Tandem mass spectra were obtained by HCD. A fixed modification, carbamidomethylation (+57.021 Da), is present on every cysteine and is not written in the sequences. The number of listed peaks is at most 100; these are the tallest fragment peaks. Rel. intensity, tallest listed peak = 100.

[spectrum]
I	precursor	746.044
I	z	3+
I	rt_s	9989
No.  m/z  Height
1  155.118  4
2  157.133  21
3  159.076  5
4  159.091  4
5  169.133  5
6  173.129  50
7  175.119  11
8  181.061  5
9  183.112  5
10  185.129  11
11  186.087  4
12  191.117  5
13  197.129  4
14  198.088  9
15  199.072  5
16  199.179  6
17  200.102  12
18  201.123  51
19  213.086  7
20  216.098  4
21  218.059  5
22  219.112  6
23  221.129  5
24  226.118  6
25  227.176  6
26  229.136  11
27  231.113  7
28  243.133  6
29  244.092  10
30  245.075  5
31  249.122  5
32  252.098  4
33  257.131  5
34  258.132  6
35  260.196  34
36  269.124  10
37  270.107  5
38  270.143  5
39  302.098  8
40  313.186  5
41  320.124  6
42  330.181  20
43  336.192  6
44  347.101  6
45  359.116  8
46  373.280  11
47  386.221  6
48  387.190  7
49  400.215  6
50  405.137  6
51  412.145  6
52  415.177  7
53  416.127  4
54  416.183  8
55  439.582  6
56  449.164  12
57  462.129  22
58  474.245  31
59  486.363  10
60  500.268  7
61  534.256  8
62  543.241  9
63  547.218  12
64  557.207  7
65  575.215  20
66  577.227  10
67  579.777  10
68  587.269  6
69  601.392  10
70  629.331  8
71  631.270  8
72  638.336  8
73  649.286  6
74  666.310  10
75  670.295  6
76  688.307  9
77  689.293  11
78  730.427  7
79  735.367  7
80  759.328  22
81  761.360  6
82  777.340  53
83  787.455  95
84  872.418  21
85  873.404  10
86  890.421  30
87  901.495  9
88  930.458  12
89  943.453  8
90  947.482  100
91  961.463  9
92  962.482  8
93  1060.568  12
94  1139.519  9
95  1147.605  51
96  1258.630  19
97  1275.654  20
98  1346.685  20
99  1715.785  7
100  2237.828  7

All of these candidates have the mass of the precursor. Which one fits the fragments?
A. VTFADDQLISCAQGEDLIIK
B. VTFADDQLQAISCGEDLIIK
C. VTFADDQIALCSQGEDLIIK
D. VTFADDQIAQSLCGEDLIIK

VTFADDQIAQSLCGEDLIIK, option D.

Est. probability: 99%
Annotation:
157.133 IA-CO internal
173.129 a2
183.112 b2-H2O
185.129 IA internal
191.117 FA-CO internal
198.088 QS-H2O internal
199.179 LI-CO internal
200.102 AQ internal
201.123 b2
216.098 QS internal
218.059 CG internal
219.112 FA internal
221.129 TF-CO internal
227.176 LI internal
231.113 TF-H2O internal
244.092 DQ internal
245.075 ED internal
249.122 TF internal
260.196 y2
302.098 ADD internal
313.186 QIA internal
330.181 b3-H2O
347.101 CGE internal
359.116 DDQ internal
373.280 y3
400.215 IAQS internal
449.164 FADD internal
462.129 CGED internal
474.245 y8 2+
486.363 y4
534.256 b5
601.392 y5
629.331 y11-H2O 2+
631.270 b6-H2O
638.336 y11 2+
649.286 b6
730.427 y6
759.328 b7-H2O
777.340 b7
787.455 y7
872.418 b8-H2O
873.404 b8-NH3
890.421 b8
930.458 y8-NH3
943.453 b9-H2O
947.482 y8
961.463 b9
1060.568 y9
1147.605 y10
1258.630 y11-NH3
1275.654 y11
1346.685 y12